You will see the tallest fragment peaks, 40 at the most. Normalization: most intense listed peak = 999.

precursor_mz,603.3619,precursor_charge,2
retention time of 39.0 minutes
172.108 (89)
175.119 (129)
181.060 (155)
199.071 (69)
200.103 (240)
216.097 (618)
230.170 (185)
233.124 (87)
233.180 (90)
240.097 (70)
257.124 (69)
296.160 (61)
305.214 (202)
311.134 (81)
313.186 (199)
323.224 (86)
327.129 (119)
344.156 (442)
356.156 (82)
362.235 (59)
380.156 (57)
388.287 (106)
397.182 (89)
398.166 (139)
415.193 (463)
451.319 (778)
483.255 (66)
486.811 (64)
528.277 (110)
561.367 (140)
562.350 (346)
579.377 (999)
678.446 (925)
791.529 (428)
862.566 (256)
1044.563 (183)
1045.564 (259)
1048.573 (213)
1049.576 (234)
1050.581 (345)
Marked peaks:
451.32	y1
579.38	y2
678.45	y3
791.53	y4
862.57	y5
216.10	b2
344.16	b3
415.19	b4
528.28	b5
561.37	y2-H2O
562.35	y2-NH3
199.07	b2-NH3
327.13	b3-NH3
397.18	b4-H2O
398.17	b4-NH3
172.11	internal-QA-CO
200.10	internal-QA
257.12	internal-QQ
313.19	internal-QAL
305.21	tag ion
Proposed peptide: SQQALVQK(tmtpro) (99%)
Formula: C46[13C]7H93N13[15N]2O16; Calculated monoisotopic mass: 1204.7100 Da; Precursor mass error: -0.6 ppm; Share of listed intensity explained: 72%; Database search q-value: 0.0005; Measured neutral mass: 1204.709 Da

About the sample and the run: The sample was prepared from Homo sapiens. Protease used: trypsin. MS instrument: Orbitrap Exploris 480 | fragmentation: HCD.